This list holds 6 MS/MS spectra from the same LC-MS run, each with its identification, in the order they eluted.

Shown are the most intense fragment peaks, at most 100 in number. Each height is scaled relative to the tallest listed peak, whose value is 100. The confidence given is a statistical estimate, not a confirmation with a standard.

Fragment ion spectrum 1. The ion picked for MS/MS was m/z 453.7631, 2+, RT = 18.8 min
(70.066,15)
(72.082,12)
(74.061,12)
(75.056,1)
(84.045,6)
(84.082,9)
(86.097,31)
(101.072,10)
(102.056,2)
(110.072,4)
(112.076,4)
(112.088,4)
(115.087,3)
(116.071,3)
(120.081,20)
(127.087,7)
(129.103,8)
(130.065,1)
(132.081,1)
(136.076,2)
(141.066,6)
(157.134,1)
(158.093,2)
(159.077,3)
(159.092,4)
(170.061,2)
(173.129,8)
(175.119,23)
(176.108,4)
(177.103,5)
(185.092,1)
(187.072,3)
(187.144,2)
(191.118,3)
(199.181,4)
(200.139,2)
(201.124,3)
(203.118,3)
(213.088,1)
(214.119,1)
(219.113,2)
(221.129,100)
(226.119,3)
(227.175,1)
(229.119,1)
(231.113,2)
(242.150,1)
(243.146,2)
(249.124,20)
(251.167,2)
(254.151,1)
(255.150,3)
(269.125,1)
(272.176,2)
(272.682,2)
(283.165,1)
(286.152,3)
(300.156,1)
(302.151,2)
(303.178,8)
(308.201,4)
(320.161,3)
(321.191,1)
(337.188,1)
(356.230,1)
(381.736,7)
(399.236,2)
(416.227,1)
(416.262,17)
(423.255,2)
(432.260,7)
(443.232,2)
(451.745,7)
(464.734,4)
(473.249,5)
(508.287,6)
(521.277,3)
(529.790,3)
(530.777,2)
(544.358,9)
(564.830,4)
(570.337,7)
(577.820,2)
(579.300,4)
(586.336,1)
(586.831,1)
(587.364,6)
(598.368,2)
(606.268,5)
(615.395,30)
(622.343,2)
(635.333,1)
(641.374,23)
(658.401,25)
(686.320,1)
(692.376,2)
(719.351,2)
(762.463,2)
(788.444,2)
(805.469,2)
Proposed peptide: TFAK[Carbamyl]LQR (strong)
Fragment annotation: 74.06 a1 | 84.05 imm(Q-NH3) | 86.10 imm(L/I) | 101.07 imm(Q) | 112.09 imm(R-NH3) | 120.08 imm(F) | 158.09 y1-NH3 | 175.12 y1 | 191.12 internal FA-CO | 219.11 internal FA | 221.13 a2 | 231.11 b2-H2O | 242.15 internal LQ | 243.15 internal AK[Carbamyl] | 249.12 b2 | 286.15 y2-NH3 | 302.15 b3-H2O | 303.18 y2 | 320.16 b3 | 321.19 y5-NH3²⁺ | 356.23 internal AK[Carbamyl]L | 399.24 y3-NH3 | 416.26 y3 | 473.25 b4-H2O | 570.34 y4-NH3 | 586.34 b5-H2O | 587.36 y4 | 641.37 y5-NH3 | 658.40 y5 | 788.44 y6-NH3 | 805.47 y6

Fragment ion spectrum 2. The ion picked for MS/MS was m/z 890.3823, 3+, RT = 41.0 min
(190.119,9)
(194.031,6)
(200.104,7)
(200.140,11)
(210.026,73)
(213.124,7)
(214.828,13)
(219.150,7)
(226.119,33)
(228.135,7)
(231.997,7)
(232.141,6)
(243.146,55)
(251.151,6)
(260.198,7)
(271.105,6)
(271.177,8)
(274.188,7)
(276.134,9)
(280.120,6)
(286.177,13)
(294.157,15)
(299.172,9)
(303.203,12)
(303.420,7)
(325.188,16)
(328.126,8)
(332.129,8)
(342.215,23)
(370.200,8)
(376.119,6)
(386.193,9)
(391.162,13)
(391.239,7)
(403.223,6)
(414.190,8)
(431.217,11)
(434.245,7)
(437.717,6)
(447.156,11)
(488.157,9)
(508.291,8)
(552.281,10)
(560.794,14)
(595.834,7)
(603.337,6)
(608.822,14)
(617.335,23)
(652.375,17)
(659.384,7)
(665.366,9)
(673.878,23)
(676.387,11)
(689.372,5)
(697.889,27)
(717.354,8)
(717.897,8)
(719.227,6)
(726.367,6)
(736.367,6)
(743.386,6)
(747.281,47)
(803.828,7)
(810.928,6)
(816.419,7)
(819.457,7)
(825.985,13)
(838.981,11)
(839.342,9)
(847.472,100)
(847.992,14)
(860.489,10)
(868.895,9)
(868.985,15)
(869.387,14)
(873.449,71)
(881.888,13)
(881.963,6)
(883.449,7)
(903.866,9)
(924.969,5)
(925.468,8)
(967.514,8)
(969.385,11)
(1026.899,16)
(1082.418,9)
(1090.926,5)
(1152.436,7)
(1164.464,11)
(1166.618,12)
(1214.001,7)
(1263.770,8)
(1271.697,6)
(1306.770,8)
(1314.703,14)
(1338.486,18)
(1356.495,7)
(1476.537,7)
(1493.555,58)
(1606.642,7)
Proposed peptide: AK[Carbamyl]VFQDMEAIPEDRYNAC[Carbamidomethyl]C[Carbamidomethyl]GDH (strong)
Fragment annotation: 226.12 b2-NH3 | 243.15 b2 | 271.11 y2 | 325.19 b3-NH3 | 328.13 y3 | 332.13 internal MEA | 342.22 b3 | 376.12 internal DME | 391.16 internal FQD | 447.16 internal DMEA | 488.16 y4 | 719.23 y6 | 747.28 y12²⁺ | 803.83 y13²⁺ | 839.34 y14²⁺ | 903.87 y15²⁺ | 969.39 y16²⁺ | 1026.90 y17²⁺ | 1082.42 y18-NH3²⁺ | 1090.93 y18²⁺ | 1152.44 y9 | 1164.46 y19²⁺ | 1214.00 y20²⁺ | 1476.54 y12-NH3 | 1493.56 y12 | 1606.64 y13

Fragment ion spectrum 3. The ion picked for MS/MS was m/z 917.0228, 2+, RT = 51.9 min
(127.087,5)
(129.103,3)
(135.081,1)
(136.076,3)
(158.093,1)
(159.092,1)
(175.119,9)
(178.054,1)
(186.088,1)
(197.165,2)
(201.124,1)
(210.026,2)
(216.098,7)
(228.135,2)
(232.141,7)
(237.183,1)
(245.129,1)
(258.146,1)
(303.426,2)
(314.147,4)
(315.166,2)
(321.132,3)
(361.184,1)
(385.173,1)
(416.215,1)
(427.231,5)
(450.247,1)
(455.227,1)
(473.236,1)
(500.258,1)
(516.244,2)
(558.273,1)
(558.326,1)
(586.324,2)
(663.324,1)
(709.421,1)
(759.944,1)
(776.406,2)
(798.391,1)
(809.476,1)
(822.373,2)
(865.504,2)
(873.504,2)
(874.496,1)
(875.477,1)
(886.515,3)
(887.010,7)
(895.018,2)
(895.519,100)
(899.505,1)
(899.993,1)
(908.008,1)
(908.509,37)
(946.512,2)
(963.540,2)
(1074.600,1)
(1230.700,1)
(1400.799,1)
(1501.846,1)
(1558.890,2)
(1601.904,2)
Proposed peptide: SQVTGILK[Carbamyl]AVLYREGR (strong)
Fragment annotation: 136.08 imm(Y) | 158.09 y1-NH3 | 175.12 y1 | 216.10 b2 | 232.14 y2 | 258.15 internal VTG | 315.17 b3 | 361.18 y3 | 416.22 b4 | 455.23 b5-H2O | 473.24 b5 | 500.26 y4-NH3 | 558.33 a6 | 586.32 b6 | 663.32 y5-NH3 | 709.42 y12²⁺ | 759.94 y13²⁺ | 776.41 y6-NH3 | 809.48 y14²⁺ | 873.50 y15²⁺ | 874.50 y7-H2O | 875.48 y7-NH3 | 908.51 precursor-NH3²⁺ | 946.51 y8-NH3 | 963.54 y8 | 1230.70 y10-NH3 | 1400.80 y12-NH3 | 1501.85 y13-NH3 | 1601.90 b14

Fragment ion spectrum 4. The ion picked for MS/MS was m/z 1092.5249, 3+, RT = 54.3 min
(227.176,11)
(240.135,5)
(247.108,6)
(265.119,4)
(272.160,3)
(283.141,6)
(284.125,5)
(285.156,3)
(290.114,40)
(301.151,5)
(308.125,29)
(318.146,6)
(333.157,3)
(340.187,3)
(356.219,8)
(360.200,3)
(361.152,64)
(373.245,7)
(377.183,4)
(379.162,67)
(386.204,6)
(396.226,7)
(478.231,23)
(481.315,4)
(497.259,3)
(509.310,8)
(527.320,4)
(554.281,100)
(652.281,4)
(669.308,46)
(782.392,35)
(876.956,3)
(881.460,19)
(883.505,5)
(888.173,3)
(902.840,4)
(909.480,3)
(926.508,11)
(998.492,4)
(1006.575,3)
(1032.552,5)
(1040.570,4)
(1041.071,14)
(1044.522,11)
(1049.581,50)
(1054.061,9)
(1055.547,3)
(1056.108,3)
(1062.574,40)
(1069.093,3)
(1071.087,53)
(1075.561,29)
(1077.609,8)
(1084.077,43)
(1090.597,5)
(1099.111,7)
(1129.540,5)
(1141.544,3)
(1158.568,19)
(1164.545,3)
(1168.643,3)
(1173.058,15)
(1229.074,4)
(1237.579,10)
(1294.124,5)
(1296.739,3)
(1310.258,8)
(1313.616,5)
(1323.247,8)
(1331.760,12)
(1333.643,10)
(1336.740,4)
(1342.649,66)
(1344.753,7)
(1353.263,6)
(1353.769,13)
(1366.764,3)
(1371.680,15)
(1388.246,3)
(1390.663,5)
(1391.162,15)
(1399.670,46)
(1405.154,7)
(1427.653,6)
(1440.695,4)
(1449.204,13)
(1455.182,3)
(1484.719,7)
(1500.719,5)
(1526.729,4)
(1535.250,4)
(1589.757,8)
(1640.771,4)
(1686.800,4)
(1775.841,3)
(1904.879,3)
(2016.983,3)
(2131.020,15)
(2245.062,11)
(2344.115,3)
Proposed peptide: [Carbamyl]-YTAVNPLESASRQEWEGGVNYVIDGHNAR (strong)
Fragment annotation: 272.16 internal TAV | 285.16 internal AVN | 290.11 b2-H2O | 308.13 b2 | 340.19 internal PLE | 360.20 y3 | 361.15 b3-H2O | 377.18 internal VNY | 379.16 b3 | 386.20 internal TAVN | 478.23 b4 | 497.26 y4 | 554.28 y5 | 652.28 y6-NH3 | 669.31 y6 | 782.39 y7 | 881.46 y8 | 1044.52 y9 | 1129.54 y20²⁺ | 1141.54 y10-NH3 | 1158.57 y10 | 1164.55 y21-NH3²⁺ | 1173.06 y21²⁺ | 1229.07 y22-NH3²⁺ | 1237.58 y22²⁺ | 1294.12 y23²⁺ | 1333.64 y24-H2O²⁺ | 1342.65 y24²⁺ | 1371.68 y13 | 1390.66 y25-H2O²⁺ | 1391.16 y25-NH3²⁺ | 1399.67 y25²⁺ | 1440.70 y26-NH3²⁺ | 1449.20 y26²⁺ | 1484.72 y27²⁺ | 1500.72 y14 | 1526.73 y28-NH3²⁺ | 1535.25 y28²⁺ | 1589.76 b14 | 1686.80 y15 | 1775.84 b15 | 1904.88 b16

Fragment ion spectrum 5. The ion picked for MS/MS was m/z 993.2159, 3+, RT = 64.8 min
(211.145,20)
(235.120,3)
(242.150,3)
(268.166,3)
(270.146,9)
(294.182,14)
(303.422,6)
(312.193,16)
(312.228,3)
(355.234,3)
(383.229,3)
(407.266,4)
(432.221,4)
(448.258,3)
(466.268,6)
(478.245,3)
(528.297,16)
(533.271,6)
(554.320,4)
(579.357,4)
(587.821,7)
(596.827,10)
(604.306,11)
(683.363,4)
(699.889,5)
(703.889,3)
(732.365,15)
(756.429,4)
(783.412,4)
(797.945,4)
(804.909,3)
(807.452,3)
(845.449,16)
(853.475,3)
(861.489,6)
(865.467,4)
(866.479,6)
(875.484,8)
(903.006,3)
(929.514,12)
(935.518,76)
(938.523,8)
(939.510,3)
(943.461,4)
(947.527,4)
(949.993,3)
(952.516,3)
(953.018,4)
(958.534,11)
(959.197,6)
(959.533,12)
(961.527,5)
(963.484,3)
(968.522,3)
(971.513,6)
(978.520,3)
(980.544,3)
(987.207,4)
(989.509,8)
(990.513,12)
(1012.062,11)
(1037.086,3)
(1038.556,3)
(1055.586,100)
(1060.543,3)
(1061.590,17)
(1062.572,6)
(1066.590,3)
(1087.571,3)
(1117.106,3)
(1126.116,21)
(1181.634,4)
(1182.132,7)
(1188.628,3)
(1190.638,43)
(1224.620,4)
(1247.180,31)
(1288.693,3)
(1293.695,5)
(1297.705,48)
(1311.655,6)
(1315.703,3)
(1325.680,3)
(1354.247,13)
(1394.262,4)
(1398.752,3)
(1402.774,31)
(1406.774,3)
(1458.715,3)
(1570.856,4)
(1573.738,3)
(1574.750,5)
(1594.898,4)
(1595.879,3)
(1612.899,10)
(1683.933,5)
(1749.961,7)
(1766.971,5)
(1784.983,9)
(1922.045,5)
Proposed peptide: TAPLTIEEVFARIELTHPLLQATGAER selected as M+1 (very strong)
Fragment annotation: 211.15 internal PL | 235.12 internal HP | 242.15 a3 | 270.15 b3 | 294.18 internal PLT-H2O | 312.19 internal PLT | 355.23 a4 | 383.23 b4 | 432.22 y4 | 466.27 b5-H2O | 528.30 y10²⁺ | 533.27 y5 | 554.32 internal PLTIE | 579.36 b6-H2O | 587.82 y11-H2O²⁺ | 596.83 y11²⁺ | 604.31 y6 | 683.36 internal PLTIEE | 703.89 y13²⁺ | 732.37 y7 | 845.45 y8 | 903.01 y16²⁺ | 929.51 y17-H2O²⁺ | 935.52 y25³⁺ | 938.52 y17²⁺ | 952.52 b17-H2O²⁺ | 953.02 b17-NH3²⁺ | 958.53 y9 | 959.20 y26³⁺ | 959.53 y26³⁺ 13C | 961.53 b17²⁺ | 987.21 precursor-NH3³⁺ | 1012.06 y18²⁺ | 1038.56 y10-NH3 | 1055.59 y10 | 1061.59 y19²⁺ | 1066.59 b19²⁺ | 1117.11 y20-H2O²⁺ | 1126.12 y20²⁺ | 1181.63 y21-H2O²⁺ | 1182.13 y21-NH3²⁺ | 1190.64 y21²⁺ | 1247.18 y22²⁺ | 1288.69 y23-H2O²⁺ | 1293.70 y12 | 1297.71 y23²⁺ | 1354.25 y24²⁺ | 1394.26 y25-NH3²⁺ | 1402.77 y25²⁺ | 1406.77 y13 | 1570.86 b14 | 1683.93 b15 | 1766.97 b16-H2O | 1784.98 b16 | 1922.05 b17

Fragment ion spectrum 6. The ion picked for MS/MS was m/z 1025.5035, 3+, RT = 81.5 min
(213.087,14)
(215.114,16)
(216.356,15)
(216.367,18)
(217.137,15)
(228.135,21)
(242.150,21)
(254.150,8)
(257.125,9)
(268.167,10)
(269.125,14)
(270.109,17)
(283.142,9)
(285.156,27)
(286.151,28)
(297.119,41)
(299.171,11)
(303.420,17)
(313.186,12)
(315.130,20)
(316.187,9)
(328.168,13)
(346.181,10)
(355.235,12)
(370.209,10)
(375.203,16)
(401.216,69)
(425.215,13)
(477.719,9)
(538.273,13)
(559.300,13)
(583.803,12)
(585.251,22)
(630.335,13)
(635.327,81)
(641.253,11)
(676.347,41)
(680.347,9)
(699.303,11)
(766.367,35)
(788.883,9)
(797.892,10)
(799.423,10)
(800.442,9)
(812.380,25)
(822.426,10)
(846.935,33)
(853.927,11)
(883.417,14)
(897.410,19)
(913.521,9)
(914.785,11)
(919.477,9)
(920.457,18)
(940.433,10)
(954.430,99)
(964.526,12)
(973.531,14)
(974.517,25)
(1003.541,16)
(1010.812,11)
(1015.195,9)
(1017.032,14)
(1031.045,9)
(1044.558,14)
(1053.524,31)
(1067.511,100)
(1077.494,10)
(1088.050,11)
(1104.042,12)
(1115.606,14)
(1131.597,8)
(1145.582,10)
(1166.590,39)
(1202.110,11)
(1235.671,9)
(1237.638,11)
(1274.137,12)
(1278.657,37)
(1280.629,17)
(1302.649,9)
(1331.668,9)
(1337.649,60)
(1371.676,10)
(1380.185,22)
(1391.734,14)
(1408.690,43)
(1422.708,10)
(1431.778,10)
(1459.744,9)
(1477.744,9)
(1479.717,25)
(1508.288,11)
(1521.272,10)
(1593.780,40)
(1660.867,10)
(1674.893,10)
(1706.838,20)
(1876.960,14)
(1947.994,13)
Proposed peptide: EANPN[Deamidated]GSLDNIAGILNAAGNVLGMMPHPER selected as M+1 (strong)
Fragment annotation: 213.09 internal PN[Deamidated] | 228.14 internal NI | 242.15 internal IAG | 257.13 internal NAA | 270.11 internal PN[Deamidated]G | 283.14 internal ANP | 286.15 y2-H2O | 297.12 b3-H2O | 299.17 internal NIA | 315.13 b3 | 355.24 internal IAGI | 370.21 internal LNAA | 401.22 y3 | 477.72 y8²⁺ | 538.27 y4 | 583.80 y10²⁺ | 585.25 internal PN[Deamidated]GSLD | 635.33 y5 | 766.37 y6 | 788.88 y15-NH3²⁺ | 853.93 y16²⁺ | 897.41 y7 | 920.46 y27³⁺ | 954.43 y8 | 1031.05 y20²⁺ | 1067.51 y9 | 1088.05 y21²⁺ | 1145.58 y22²⁺ | 1166.59 y10 | 1202.11 y23²⁺ | 1274.14 y25²⁺ | 1280.63 y11 | 1331.67 y26²⁺ | 1337.65 y12 | 1371.68 y27-NH3²⁺ | 1380.19 y27²⁺ | 1408.69 y13 | 1479.72 y14 | 1593.78 y15 | 1706.84 y16 | 1876.96 y18 | 1947.99 y19

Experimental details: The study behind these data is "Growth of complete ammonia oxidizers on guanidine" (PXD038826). The sample analysed here came from Candidatus Nitrospira inopinata. Proteomics of the comammox bacterium Nitrospira inopinata grown on guanidine or ammonium as sole substrate. The design compares protein expression between the two substrate treatments, with replicate cultures. Protease used: trypsin. Instrument: Q Exactive HF; fragmentation: HCD.